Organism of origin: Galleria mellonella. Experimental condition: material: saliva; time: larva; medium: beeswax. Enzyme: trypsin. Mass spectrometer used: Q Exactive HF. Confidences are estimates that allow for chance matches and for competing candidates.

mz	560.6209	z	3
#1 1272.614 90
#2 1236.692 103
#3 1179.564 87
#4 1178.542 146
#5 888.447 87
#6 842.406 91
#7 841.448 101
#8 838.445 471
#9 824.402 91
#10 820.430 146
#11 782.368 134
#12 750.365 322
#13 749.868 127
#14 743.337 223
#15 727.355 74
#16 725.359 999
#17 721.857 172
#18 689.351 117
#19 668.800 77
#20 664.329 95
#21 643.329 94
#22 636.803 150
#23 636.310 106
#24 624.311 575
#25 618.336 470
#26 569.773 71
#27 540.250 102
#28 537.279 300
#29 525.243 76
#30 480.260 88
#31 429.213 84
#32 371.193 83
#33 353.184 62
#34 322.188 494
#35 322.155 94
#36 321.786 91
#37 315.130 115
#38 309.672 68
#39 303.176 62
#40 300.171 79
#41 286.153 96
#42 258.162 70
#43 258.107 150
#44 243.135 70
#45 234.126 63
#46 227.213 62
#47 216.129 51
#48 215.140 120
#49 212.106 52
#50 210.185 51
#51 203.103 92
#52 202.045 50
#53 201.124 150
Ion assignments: y2+ +QR (303.18); y4+ +SF (537.28); y5+ +S (624.31); y6+ +T (725.36); y7+ +L (838.45); b3+ +GEQ (315.13); b6+ +ELW (743.34); b7+ +V (842.41); y2-NH3+ (286.15); y7-H2O+ (820.43); b7-H2O+ (824.40); int LT (215.14); int EL (243.14); int EQ (258.11); int LW (300.17); int QEL-H2O (353.18); int QEL (371.19); int ELW (429.21)
Hits: {"GEQELWVLTSSFQR": 0.99}
PTMs: none | Molecular formula: C75H114N20O24 | Calculated monoisotopic mass: 1678.8315 Da | Backbone bonds with an ion: 7 of 13 | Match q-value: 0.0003 | From protein: Protein yellow-like isoform X1 (LOC113512533, A0A6J1WEQ1) | Measured neutral mass: 1678.841 Da | Residues the ladder does not order: G1-Q3, E4-W6, S11-F12, Q13-R14